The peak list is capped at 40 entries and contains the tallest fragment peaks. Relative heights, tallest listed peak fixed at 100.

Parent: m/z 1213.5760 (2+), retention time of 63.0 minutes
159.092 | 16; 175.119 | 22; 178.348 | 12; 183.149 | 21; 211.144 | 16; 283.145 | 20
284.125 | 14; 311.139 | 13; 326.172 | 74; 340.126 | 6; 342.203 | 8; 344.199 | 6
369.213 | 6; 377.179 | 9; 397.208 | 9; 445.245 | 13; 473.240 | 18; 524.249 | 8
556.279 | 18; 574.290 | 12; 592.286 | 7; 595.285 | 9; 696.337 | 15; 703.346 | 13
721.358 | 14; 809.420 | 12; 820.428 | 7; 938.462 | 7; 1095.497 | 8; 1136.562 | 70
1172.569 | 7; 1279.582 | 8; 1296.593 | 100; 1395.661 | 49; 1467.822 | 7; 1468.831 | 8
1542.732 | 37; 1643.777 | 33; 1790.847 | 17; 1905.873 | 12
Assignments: {"y11": 1296.593, "int PLD": 326.172, "y10": 1136.562, "y12": 1395.661, "y13": 1542.732, "y14": 1643.777, "y1": 175.119, "int PL-CO": 183.149, "a2": 283.145, "int PLDF": 473.240, "y15": 1790.847, "int PL": 211.144, "y6": 696.337, "int PLDFTF": 721.358, "b2": 311.139, "int PLDFT": 574.290, "y16": 1905.873, "y7": 809.420, "y5": 595.285, "y3": 377.179, "y4": 524.249, "y8": 938.462}
Peptide: FYPLDFTFVC[+57.0215]PTEITAFSDR
How sure: 0.99
Calculated monoisotopic mass: 2425.1300 Da
Precursor mass error: +3.1 ppm
Specificity: one end was not made by the enzyme

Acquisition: The sample was taken from Arabidopsis thaliana. Recorded for this sample: material: whole seedlings; time: 11 days old. The proteins underwent trypsin digestion. The mass spectrometer used was Orbitrap Fusion Lumos, with HCD as the fragmentation method.